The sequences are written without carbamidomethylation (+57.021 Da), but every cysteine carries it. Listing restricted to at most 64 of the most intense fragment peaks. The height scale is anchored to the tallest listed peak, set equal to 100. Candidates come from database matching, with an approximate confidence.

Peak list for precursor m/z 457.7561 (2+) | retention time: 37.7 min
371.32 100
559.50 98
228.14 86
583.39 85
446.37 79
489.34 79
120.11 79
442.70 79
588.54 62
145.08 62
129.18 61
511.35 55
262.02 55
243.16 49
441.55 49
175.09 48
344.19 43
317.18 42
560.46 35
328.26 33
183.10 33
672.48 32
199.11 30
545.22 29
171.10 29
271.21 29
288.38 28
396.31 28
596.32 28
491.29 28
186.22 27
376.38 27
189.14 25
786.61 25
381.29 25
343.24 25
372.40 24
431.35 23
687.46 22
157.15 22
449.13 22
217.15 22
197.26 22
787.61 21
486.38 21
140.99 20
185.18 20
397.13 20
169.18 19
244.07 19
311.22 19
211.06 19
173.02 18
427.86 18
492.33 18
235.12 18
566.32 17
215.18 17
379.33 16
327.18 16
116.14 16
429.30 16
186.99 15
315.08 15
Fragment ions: 175.09 is y1 +R; 317.18 is y3 +AA; 446.37 is y4 +E; 559.50 is y5 +L; 672.48 is y6 +L; 786.61 is y8 +GG; 129.18 is b2 +GA; 186.22 is b3 +G; 243.16 is b4 +G; 157.15 is y1-H2O; 228.14 is y2-H2O; 215.18 is a4; 429.30 is y4-NH3 or y9²⁺; 449.13 is prec-H2O²⁺; 560.46 is y5 isotope
Rank 1: GAGGLLEAAR
Est. probability: 99%
Alternatives: none in contention
Formula: C38H67N13O13
Explained intensity: 29%
Bond coverage: 7 of 9
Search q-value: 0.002
Source protein: DUF58 domain-containing protein (TK0001_1310, A0A2N9AKY3)
Protein positions: 162-171

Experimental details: Derived from Methylorubrum extorquens PA1. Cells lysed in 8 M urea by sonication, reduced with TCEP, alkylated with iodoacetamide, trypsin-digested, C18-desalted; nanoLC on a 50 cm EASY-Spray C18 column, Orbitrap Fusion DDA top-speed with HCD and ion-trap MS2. The sample: strain: PA1; material: bacterial cells. Proteolysis was carried out with trypsin. Which instrument and fragmentation? Orbitrap Fusion and HCD. Low-resolution MS/MS; allow 0.5 m/z on fragment masses.